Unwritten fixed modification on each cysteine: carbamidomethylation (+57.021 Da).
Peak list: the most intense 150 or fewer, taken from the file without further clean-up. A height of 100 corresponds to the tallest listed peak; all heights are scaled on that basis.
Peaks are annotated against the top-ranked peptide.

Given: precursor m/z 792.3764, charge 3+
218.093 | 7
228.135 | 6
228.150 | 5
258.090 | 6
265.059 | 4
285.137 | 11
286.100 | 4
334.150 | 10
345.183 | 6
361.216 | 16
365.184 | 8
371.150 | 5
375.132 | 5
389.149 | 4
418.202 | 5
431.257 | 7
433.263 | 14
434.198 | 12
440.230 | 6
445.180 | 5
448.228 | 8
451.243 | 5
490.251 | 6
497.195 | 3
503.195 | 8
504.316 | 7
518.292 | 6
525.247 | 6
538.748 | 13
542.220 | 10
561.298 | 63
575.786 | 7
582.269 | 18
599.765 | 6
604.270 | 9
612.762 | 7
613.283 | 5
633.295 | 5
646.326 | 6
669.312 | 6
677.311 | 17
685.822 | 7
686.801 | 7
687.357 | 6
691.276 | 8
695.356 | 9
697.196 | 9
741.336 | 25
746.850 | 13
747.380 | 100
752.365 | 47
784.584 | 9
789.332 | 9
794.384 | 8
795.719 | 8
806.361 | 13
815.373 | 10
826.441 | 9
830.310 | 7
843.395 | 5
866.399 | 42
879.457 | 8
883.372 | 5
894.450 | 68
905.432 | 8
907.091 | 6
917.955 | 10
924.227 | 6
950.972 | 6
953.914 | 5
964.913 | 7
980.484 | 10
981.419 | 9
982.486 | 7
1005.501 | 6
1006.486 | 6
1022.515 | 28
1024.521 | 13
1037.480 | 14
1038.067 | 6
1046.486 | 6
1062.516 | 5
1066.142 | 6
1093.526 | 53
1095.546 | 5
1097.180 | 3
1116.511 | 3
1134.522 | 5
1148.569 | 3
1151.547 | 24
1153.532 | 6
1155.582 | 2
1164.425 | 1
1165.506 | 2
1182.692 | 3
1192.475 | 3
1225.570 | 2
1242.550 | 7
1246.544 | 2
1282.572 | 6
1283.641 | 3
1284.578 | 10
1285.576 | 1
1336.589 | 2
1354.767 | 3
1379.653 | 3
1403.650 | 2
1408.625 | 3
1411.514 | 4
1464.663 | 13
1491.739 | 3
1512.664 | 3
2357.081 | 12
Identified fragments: 228.135 -> int. IN; 258.090 -> int. PC; 285.137 -> b2; 361.216 -> y3; 365.184 -> y6-H2O++; 375.132 -> int. NME; 389.149 -> int. MEQ; 490.251 -> b8++; 503.195 -> int. NMEQ; 538.748 -> b9-NH3++; 542.220 -> b4; 561.298 -> y5; 582.269 -> int. PCPIN; 604.270 -> b10-NH3++; 633.295 -> y10-NH3++; 677.311 -> b11++; 695.356 -> int. PCPINL; 741.336 -> b12++; 746.850 -> y12-NH3++; 747.380 -> y6; 752.365 -> b6; 806.361 -> b13-NH3++; 866.399 -> b7; 894.450 -> y7; 1005.501 -> y8-NH3; 1022.515 -> y8; 1037.480 -> y17-NH3++; 1093.526 -> b9; 1134.522 -> y9-NH3; 1151.547 -> y9; 1282.572 -> y10; 1336.589 -> b11-NH3; 1464.663 -> b12-NH3
Match: FHPCPINLNMEQFWEAVSR
Confidence in the match: 0.99
Lower-ranked matches: none close
PTMs: only the fixed ones | Theoretical neutral mass: 2374.0987 Da | Cleavages seen: 12 of 18 | Taxon: Mus musculus | Measured neutral mass: 2374.107 Da | Order not fixed by the main ion series: F1-H2, P3-C4, P5-I6, E15-A16, V17-R19

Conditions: The sample originates from Mus musculus. Conditions of this sample: material: sperm from caudal epididymis; time: 8 weeks old; multiplexed genotypes: Tmem232 knockout and wild type. Cleaved with trypsin. Recorded on timsTOF Pro. Note that fragments of known charge are reported as if singly charged.